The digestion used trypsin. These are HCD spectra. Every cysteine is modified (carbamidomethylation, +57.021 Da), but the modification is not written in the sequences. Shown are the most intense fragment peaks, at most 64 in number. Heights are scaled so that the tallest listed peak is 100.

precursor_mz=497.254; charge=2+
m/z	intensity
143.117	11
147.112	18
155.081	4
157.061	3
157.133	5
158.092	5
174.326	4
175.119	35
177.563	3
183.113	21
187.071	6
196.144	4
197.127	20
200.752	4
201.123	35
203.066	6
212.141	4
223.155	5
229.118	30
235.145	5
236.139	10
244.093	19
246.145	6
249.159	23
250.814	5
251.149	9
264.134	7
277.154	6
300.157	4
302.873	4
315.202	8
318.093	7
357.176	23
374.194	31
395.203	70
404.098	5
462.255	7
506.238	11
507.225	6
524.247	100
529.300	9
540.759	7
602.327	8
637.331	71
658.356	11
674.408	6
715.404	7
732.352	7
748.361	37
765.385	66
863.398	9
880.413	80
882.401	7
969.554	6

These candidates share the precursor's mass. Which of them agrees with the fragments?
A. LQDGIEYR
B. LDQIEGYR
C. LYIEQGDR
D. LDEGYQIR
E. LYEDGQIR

Option B, LDQIEGYR. The number of matched b and y ions is 4 for A, 8 for B, 3 for C, 4 for D and 3 for E.

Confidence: confident, 99%
Peak identities: 175.119: y(1), 395.203: y(3), 524.247: y(4), 637.331: y(5), 765.385: y(6), 880.413: y(7), 229.118: b(2), 357.176: b(3), 158.092: y(1)-NH3, 506.238: y(4)-H2O, 748.361: y(6)-NH3, 374.194: y(6)-H2O(2+), 201.123: a(2), 187.071: internal EG, 244.093: internal DQ, 300.157: internal IEG